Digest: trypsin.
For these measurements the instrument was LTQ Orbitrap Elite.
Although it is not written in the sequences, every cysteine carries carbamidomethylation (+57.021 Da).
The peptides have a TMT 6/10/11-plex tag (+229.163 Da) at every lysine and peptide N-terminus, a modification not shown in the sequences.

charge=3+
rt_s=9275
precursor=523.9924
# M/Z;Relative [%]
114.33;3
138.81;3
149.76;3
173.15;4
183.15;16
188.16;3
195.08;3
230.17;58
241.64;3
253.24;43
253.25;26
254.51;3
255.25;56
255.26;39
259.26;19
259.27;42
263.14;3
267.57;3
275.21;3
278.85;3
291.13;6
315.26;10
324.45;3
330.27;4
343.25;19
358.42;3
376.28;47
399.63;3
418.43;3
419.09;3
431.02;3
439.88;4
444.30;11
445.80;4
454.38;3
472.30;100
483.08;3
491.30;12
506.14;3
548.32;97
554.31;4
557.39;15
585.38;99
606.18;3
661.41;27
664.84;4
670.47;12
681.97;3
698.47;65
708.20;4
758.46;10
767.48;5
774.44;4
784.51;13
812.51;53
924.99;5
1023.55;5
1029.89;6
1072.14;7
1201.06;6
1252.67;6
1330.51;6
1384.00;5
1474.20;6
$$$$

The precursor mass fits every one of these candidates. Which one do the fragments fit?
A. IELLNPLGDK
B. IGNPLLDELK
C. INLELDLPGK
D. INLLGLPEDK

A. Series b and y, matched ions: 10 for A, 2 for B, 4 for C and 3 for D.

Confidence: 99%
Matched peaks:
  230.17 intact tag
  315.26 a1
  343.25 b1
  376.28 y1
  444.30 a2
  472.30 b2
  491.30 y2
  548.32 y3
  557.39 a3
  585.38 b3
  661.41 y4
  670.47 a4
  698.47 b4
  758.46 y5
  784.51 a5
  812.51 b5